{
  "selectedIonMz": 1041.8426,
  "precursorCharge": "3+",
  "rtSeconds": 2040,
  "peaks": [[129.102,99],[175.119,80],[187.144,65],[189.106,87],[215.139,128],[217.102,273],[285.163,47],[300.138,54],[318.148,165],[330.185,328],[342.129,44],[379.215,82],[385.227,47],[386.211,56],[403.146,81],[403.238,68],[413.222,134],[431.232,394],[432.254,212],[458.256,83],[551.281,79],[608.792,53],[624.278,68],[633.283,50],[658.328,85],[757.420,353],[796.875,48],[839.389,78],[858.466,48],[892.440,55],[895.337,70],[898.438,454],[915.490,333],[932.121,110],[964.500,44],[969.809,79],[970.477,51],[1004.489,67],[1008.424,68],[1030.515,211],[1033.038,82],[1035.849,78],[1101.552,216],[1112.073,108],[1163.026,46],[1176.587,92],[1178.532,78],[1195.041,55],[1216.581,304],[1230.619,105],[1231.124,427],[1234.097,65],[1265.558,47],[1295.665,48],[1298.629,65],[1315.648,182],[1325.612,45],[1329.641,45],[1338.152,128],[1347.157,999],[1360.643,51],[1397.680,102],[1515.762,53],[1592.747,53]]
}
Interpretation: ICLTPEDEGTHELGLSIVDADGTPLDKER - very strong, 99%
Calculated mass: 3122.5078 Da | Error: -0.6 ppm | Share of listed intensity explained: 73% | Protein: Uncharacterized protein (Amuc_0362, B2UMZ5) | Protein's organism: Akkermansia muciniphila | Neutral mass: 3122.506 Da
Marked peaks: 175.119 [y1] | 432.254 [y3] | 757.420 [y6] | 379.215 [y6++] | 858.466 [y7] | 915.490 [y8] | 1030.515 [y9] | 1101.552 [y10] | 551.281 [y10++] | 1216.581 [y11] | 608.792 [y11++] | 1315.648 [y12] | 658.328 [y12++] | 1515.762 [y14] | 964.500 [y18++] | 1033.038 [y19++] | 1112.073 [y21++] | 1176.587 [y22++] | 1234.097 [y23++] | 1298.629 [y24++] | 1347.157 [y25++] | 1397.680 [y26++] | 932.121 [y26+++] | 969.809 [y27+++] | 217.102 [b2] | 330.185 [b3] | 431.232 [b4] | 1338.152 [y25-H2O++] | 413.222 [b4-H2O] | 839.389 [b16-H2O++] | 189.106 [a2] | 403.238 [a4] | 1035.849 [p-H2O+++] | 187.144 [int LT-CO] | 215.139 [int LT] | 300.138 [int CLT-H2O] | 318.148 [int CLT] | 342.129 [int PED] | 403.146 [int DEGT]

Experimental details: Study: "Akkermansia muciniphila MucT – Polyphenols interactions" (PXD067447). The origin of the sample is Akkermansia muciniphila ATCC BAA-835. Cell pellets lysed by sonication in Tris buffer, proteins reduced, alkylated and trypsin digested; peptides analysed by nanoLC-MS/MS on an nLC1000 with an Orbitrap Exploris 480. Conditions of this sample: strain: MucT (ATCC BAA-835); material: cells; medium: basal medium; treatment: vehicle control; time: 12 h. For digestion, trypsin was used. Setup: Orbitrap Exploris 480, HCD.